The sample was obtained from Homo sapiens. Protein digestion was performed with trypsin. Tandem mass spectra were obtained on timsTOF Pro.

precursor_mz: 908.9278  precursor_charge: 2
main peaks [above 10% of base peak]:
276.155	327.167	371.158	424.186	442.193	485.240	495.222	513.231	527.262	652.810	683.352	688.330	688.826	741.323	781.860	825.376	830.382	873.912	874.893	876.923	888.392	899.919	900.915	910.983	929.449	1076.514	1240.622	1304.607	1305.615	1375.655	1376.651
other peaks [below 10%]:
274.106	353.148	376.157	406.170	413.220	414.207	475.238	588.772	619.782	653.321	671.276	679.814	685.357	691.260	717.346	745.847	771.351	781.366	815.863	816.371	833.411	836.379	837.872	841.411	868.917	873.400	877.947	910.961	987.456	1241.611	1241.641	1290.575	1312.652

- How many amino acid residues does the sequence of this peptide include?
  Number of residues: 17.

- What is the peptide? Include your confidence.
  APSADAPMFVM[+15.9949]GVNHEK
ID confidence: 0.99

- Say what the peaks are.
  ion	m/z
internal SAD	274.106
y2	276.155
b4	327.167
internal PSAD	371.158
y3	413.220
b5-H2O	424.186
b5	442.193
internal PMFV	475.238
b6-H2O	495.222
b6	513.231
y4	527.262
y11++	652.810
y12-NH3++	679.814
y6	683.352
y12++	688.330
y12++ 13C	688.826
b8	741.323
y13++	745.847
b15++	771.351
y14++	781.366
y15-H2O++	815.863
y15-NH3++	816.371
y7	830.382
y16++	873.400
prec-CH4SO++	876.923
b9	888.392
prec-H2O++	899.919
y8	929.449
b10	987.456
y9	1076.514
y11-CH4SO	1240.622
b13	1290.575
y11	1304.607
y11 13C	1305.615
y12	1375.655
y12 13C	1376.651